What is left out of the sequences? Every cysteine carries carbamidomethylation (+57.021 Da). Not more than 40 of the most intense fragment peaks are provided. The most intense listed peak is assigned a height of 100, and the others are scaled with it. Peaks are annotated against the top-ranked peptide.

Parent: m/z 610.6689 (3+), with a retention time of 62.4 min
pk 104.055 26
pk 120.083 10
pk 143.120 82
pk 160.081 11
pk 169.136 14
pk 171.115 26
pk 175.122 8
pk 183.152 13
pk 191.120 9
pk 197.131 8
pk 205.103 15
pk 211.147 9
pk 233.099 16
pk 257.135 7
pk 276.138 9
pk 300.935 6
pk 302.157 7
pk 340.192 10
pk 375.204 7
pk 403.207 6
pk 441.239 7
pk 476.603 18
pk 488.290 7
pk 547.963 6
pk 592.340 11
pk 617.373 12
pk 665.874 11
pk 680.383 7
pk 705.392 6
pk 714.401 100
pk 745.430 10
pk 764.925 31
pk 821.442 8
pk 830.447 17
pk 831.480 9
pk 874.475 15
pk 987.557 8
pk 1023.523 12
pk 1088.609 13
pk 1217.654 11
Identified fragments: {"M immonium": 104.055, "a2": 143.120, "b2": 171.115, "y1": 175.122, "internal PL-CO": 183.152, "internal MT-CO": 205.103, "internal PL": 211.147, "internal MT": 233.099, "b3": 302.157, "internal PLE": 340.192, "y3": 375.204, "b4": 403.207, "internal TPLE": 441.239, "y4": 488.290, "y11++": 665.874, "y12-H2O++": 705.392, "y12++": 714.401, "y6": 745.430, "y13++": 764.925, "y14-H2O++": 821.442, "y14++": 830.447, "y7": 874.475, "y8": 987.557, "y9": 1088.609, "y10": 1217.654}
Best hit: GIMTPLETIEKEIAER
Confidence: 0.99
Chemical formula: C79H136N20O27S
Mass error: +13.3 ppm
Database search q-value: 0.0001
Taxon: Carnobacterium divergens
Neutral mass: 1828.985 Da
Residues whose order the peaks leave open: G1-I2, K11-E12, A14-E15

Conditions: Recorded for this sample: material: bacterial cells; medium: meat simulation medium; time: exponential growth phase. enzyme=trypsin. Which instrument and fragmentation? Q Exactive HF-X and HCD.